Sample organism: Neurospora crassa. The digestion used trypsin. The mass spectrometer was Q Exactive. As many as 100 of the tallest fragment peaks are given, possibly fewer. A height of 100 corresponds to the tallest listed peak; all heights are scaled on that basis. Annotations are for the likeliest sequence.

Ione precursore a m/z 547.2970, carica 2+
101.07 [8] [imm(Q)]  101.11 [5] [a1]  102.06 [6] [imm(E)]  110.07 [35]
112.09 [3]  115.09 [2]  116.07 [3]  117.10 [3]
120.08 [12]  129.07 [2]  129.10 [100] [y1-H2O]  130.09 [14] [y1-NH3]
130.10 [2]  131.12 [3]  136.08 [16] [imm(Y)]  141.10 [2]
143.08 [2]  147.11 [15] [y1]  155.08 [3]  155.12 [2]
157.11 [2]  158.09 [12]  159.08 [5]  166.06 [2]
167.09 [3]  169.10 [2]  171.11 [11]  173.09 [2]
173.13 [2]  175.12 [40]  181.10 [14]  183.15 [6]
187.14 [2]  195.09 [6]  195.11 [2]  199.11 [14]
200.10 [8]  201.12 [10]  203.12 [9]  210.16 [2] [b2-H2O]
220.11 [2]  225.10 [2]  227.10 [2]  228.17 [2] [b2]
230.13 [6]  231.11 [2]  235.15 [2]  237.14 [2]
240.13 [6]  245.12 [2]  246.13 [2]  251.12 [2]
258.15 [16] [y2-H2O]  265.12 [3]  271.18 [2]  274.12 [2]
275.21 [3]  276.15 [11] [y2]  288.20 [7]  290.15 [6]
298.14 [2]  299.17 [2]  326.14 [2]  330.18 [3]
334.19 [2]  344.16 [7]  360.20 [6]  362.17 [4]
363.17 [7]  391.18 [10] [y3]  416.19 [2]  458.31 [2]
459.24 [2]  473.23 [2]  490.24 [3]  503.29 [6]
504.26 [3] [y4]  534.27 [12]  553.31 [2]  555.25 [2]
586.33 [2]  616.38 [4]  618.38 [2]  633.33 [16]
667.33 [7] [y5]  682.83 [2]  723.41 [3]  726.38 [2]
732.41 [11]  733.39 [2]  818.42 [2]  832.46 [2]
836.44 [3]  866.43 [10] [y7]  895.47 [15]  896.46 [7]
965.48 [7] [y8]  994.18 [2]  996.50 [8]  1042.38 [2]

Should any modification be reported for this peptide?
None.

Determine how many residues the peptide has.
It contains 9 residues.

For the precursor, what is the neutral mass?
Taking the proton mass 1.00728 off the m/z and then multiplying by 2 gives 1092.579 Da.

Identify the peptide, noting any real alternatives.
KVAQYLDEK - near certain

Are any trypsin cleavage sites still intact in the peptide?
1, located after K1.

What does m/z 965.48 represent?
The signal at m/z 965.48 corresponds to y8, namely the last 8 residues (VAQYLDEK), charge 1+.

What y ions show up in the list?
y1, y2, y3, y4, y5, y7 and y8.